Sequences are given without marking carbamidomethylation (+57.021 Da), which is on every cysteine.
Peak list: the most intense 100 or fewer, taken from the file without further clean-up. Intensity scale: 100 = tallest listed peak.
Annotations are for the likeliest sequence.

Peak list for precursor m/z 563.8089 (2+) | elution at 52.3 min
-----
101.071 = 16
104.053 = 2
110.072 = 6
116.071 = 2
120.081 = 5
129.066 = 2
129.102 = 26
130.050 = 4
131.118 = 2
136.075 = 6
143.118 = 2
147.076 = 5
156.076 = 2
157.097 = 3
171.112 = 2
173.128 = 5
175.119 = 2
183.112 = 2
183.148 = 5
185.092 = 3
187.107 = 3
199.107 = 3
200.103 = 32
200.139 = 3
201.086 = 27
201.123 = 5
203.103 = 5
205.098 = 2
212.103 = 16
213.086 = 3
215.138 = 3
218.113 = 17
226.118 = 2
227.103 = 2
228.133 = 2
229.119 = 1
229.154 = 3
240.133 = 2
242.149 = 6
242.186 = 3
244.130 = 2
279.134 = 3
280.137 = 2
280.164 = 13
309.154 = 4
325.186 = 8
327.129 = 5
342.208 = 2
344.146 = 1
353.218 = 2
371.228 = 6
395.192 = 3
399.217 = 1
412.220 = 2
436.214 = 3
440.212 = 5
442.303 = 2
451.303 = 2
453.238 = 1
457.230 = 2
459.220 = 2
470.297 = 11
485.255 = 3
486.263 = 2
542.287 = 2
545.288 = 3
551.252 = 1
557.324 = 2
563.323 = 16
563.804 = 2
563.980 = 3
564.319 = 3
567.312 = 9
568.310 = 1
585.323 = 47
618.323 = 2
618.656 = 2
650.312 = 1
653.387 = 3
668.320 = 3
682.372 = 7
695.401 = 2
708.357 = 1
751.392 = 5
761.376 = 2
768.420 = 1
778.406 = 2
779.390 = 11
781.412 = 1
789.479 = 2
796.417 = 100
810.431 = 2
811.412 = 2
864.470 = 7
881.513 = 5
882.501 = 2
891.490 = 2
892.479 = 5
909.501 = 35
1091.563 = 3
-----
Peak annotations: {"218.113": "y2+", "542.287": "y5+", "242.186": "b2+", "371.228": "b3+", "470.297": "b4+", "585.323": "b5+", "682.372": "b6+", "796.417": "b7+", "909.501": "b8+", "200.103": "y2-H2O+", "201.086": "y2-NH3+", "353.218": "b3-H2O+", "567.312": "b5-H2O+", "778.406": "b7-H2O+", "779.390": "b7-NH3+", "891.490": "b8-H2O+", "892.479": "b8-NH3+", "442.303": "a4+", "557.324": "a5+", "768.420": "a7+", "881.513": "a8+", "563.804": "prec++", "185.092": "int. DP-CO", "200.139": "int. NI-CO", "201.123": "int. EV-CO", "212.103": "int. PN", "213.086": "int. DP", "228.133": "int. NI", "229.119": "int. EV", "242.149": "int. IQ", "325.186": "int. PNI", "327.129": "int. DPN", "344.146": "int. EVD", "440.212": "int. DPNI", "457.230": "int. LEVD", "101.071": "immonium Q", "568.310": "b5-H2O+ isotope"}
Call: KLEVDPNIQA
Probability correct: 99%
Alternative assignments: n/a
Chemical formula: C49H83N13O17
Monoisotopic mass: 1125.6030 Da
Error: +0.2 ppm
Cleavages seen: 7 of 9

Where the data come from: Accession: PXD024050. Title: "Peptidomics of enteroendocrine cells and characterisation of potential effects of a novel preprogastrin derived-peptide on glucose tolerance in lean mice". Source organism: Mus musculus. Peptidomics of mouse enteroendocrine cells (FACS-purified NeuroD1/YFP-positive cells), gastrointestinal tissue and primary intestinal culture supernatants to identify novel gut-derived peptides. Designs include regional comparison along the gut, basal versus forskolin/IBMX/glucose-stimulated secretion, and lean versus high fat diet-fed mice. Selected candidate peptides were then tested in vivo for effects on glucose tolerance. No protease step here; the peptides were measured undigested. Data acquired on Q Exactive.